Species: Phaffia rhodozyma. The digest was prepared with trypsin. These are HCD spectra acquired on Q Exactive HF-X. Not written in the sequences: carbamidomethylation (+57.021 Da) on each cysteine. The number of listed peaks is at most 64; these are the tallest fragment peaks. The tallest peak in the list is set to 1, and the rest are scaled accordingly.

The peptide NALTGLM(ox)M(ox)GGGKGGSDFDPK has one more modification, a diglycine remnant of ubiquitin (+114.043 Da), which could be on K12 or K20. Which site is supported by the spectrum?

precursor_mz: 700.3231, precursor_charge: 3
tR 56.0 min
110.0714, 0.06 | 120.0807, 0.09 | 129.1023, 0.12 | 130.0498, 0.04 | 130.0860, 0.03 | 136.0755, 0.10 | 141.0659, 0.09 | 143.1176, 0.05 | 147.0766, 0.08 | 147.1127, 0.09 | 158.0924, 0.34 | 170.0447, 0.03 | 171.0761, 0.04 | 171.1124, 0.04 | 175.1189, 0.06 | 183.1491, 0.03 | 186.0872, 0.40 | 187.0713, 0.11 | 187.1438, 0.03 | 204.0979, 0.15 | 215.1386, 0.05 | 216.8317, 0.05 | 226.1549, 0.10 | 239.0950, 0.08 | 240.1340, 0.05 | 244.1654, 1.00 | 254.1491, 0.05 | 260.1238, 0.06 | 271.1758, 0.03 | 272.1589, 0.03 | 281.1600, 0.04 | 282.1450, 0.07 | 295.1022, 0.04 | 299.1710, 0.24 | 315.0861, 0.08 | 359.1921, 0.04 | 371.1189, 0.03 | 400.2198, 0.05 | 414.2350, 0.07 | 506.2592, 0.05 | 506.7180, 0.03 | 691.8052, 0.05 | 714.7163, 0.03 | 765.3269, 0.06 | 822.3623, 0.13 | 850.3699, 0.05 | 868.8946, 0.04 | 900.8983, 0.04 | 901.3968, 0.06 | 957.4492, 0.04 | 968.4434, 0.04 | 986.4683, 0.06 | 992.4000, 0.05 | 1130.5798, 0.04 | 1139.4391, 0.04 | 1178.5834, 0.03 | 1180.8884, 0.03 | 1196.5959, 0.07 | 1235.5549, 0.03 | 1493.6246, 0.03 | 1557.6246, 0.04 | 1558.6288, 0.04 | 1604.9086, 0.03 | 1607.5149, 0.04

There is a fit between y1 at 147.1127, y2 at 244.1654 and y4 at 506.2592 and K12, and none between y1 at 147.1127, y2 at 244.1654 and y4 at 506.2592 and K20. The site turns out to be K12: NALTGLM(ox)M(ox)GGGK(gg)GGSDFDPK.

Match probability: 99%
Ion assignments: imm. F at 120.0807; y1-H2O at 129.1023; y1-NH3 at 130.0860; int GL-CO at 143.1176; y1 at 147.1127; a2 at 158.0924; int GL at 171.1124; b2 at 186.0872; int LT-CO at 187.1438; int LT at 215.1386; y2-H2O at 226.1549; y2 at 244.1654; int LTG-H2O at 254.1491; a3 at 271.1758; int LTG at 272.1589; b3-H2O at 281.1600; b3-NH3 at 282.1450; b3 at 299.1710; y3 at 359.1921; b4 at 400.2198; y4 at 506.2592; y13^2+ at 691.8052; y8 at 822.3623; y16^2+ at 850.3699; y17-CH4SO^2+ at 868.8946; y17^2+ at 900.8983; y17^2+ 13C at 901.3968; y18^2+ at 957.4492; y12 at 1235.5549